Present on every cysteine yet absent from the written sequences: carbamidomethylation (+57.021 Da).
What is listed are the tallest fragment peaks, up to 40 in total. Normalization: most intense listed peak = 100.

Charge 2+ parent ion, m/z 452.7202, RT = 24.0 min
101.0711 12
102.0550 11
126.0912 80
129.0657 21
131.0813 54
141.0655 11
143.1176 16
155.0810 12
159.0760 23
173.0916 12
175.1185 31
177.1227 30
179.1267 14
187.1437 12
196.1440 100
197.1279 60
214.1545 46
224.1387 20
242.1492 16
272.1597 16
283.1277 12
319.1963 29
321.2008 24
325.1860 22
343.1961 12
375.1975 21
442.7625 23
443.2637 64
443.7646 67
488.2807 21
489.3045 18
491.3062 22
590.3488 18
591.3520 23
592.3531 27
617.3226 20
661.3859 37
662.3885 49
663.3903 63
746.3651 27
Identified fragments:
102.06: imm. E
131.08: a2
141.07: b2-18
159.08: b2
175.12: y1
375.20: y3
488.28: y4
617.32: y5
746.37: y6
Candidates:
  SAEELAER | 0.99
Mods: none; Chemical formula: C36H61N11O16; Monoisotopic mass: 903.4298 Da; Precursor error: -4.3 ppm; Cleavages seen: 5 of 7; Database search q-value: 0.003; Observed mass: 903.426 Da; Residues whose order the peaks leave open: S1-A2, A6-E7

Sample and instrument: Sample origin: Brugia malayi. Sample conditions: material: microfilariae; time: microfilariae; treatment: PNGase F deglycosylation in 18O water; extract: total tryptic peptides (no enrichment). Digested with trypsin. Instrument: Q Exactive, HCD.